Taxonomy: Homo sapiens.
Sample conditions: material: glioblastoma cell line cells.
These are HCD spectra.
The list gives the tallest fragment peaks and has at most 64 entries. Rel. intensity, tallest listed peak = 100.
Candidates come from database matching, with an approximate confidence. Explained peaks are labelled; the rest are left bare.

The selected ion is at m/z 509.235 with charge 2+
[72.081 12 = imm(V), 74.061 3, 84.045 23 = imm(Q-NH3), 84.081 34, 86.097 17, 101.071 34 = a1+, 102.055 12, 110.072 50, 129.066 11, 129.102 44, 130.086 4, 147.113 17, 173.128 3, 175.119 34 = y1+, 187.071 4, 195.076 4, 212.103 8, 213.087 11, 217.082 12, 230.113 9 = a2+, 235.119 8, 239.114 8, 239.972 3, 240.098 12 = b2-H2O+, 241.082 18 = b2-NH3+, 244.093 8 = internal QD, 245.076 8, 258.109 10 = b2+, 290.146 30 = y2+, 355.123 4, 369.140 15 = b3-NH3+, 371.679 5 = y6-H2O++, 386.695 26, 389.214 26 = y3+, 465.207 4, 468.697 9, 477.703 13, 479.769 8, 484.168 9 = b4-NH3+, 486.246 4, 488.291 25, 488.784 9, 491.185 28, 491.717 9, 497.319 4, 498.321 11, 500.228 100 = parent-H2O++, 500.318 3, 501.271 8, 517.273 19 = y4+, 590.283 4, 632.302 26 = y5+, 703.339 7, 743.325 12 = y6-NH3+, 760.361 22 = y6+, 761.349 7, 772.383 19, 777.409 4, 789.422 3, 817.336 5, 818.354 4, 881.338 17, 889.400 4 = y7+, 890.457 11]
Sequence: QQ(deam)QDQVDR - firm
Modifications: deamidation on Q2
Chemical formula: C39H64N14O18
Calculated monoisotopic mass: 1016.4523 Da
Bonds covered: 7 of 7
Neutral mass: 1016.455 Da
Order not fixed by the main ion series: none